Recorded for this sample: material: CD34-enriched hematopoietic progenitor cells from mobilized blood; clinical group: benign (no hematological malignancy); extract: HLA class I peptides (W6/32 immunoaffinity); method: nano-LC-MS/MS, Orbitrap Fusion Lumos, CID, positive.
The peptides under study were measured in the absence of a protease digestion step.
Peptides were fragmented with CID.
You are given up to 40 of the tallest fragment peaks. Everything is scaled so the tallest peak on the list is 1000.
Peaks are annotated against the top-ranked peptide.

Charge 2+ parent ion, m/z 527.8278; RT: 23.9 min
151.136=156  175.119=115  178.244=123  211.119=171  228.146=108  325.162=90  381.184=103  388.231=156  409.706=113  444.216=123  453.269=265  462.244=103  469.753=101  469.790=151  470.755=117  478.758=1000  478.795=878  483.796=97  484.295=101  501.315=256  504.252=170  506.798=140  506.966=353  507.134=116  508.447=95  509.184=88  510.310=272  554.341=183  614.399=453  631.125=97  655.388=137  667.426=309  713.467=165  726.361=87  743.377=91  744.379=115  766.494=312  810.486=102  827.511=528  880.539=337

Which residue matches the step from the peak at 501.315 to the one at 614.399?
The two peaks differ by 113.084; this matches leucine or isoleucine (L/I), residue mass 113.084.

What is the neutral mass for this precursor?
A neutral mass of 1053.641 Da follows from (m/z − 1.00728) × 2.

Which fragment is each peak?
y1 175.119, y3 388.231, y4 501.315, y5 614.399, y6 713.467, y7 827.511, b2 228.146, b5 554.341, b6 667.426, b7 766.494, b8 880.539, y7-NH3 810.486, y8-NH3 2+ 483.796, b2-NH3 211.119, b3-NH3 325.162, y8-NH3 2+ isotope 484.295

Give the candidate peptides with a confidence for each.
1. ARNVLLVNR (99%)

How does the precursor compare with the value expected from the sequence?
The theoretical m/z is 527.8276, which gives an error of +0.3 ppm.

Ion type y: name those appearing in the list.
y1, y3, y4, y5, y6 and y7.

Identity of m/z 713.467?
m/z 713.467 corresponds to y6, i.e. the last 6 residues (VLLVNR), charge 1+.